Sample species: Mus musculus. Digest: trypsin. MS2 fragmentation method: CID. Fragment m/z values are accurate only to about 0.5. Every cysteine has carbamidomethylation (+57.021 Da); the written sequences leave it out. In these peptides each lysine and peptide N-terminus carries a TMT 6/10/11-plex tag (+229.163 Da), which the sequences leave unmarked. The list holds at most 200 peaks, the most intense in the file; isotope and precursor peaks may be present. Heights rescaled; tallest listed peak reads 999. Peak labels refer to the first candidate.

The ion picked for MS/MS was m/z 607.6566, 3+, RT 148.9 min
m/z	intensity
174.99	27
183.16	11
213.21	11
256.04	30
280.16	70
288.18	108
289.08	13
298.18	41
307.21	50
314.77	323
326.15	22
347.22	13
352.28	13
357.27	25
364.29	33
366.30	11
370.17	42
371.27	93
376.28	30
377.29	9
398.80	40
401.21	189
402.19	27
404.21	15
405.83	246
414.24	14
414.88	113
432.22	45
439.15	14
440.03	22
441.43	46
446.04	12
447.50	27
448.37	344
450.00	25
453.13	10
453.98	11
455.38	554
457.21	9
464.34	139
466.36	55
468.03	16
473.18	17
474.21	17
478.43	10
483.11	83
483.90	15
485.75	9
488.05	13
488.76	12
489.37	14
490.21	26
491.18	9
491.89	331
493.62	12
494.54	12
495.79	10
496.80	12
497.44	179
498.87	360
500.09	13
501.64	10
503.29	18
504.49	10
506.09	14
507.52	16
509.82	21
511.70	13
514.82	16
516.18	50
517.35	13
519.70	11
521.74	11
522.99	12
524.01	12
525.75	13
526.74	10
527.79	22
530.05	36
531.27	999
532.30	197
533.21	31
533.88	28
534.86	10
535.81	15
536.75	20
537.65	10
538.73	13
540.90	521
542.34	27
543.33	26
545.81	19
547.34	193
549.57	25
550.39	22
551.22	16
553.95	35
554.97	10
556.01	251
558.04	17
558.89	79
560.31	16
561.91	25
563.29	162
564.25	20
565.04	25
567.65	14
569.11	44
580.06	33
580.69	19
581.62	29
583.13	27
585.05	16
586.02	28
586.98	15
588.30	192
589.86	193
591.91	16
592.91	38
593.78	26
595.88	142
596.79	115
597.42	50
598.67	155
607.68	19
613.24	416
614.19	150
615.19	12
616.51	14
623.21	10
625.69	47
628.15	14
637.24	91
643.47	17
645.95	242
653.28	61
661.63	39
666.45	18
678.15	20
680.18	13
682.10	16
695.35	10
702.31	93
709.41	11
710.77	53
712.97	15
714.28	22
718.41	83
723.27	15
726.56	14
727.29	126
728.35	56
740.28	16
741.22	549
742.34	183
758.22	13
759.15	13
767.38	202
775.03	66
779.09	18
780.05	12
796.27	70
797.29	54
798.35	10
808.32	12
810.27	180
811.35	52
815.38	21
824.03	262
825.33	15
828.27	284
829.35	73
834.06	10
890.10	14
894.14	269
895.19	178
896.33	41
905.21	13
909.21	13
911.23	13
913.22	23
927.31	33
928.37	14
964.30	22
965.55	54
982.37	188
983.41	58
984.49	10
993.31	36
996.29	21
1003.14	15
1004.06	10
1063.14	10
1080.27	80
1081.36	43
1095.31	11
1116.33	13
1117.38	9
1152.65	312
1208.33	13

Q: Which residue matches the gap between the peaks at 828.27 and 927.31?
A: With a residue mass of 99.07, valine (V) matches the gap of 99.04.

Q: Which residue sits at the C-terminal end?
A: R, that is, arginine.

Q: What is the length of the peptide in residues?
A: Residues: 14.

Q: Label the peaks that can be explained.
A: {"174.99": "y1 +R", "288.18": "y2 +L", "401.21": "y3 +L", "516.18": "y4 +D", "613.24": "y5 +P", "727.29": "y6 +N", "894.14": "y7 +S[Phospho]", "993.31": "y8 +V", "497.44": "y8^2", "1080.27": "y9 +S", "540.90": "y9^2", "645.95": "y11^2 +PI", "432.22": "b2 +MA", "531.27": "b3 +V", "314.77": "b4^2 +P", "741.22": "b5 +I", "371.27": "b5^2", "828.27": "b6 +S", "927.31": "b7 +V", "464.34": "b7^2", "767.38": "b12^2", "824.03": "b13^2 +L", "796.27": "y7-H3PO4", "448.37": "y8-H3PO4^2", "982.37": "y9-H3PO4", "491.89": "y9-H3PO4^2", "588.30": "y10-H2O^2", "810.27": "b6-H2O", "455.38": "b7-H2O^2", "498.87": "b8-H3PO4^2", "556.01": "b9-H3PO4^2", "595.88": "b9-H2O^2", "718.41": "b12-H3PO4^2", "402.19": "y3 M+1", "517.35": "y4 M+1", "532.30": "b3 M+1", "614.19": "y5 M+1", "728.35": "y6 M+1", "742.34": "b5 M+1", "811.35": "b6-H2O M+1", "829.35": "b6 M+1", "895.19": "y7 M+1", "928.37": "b7 M+1", "983.41": "y9-H3PO4 M+1", "1081.36": "y9 M+1"}

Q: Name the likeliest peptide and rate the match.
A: {"MAVPISVS[Phospho]NPDLLR": 0.99}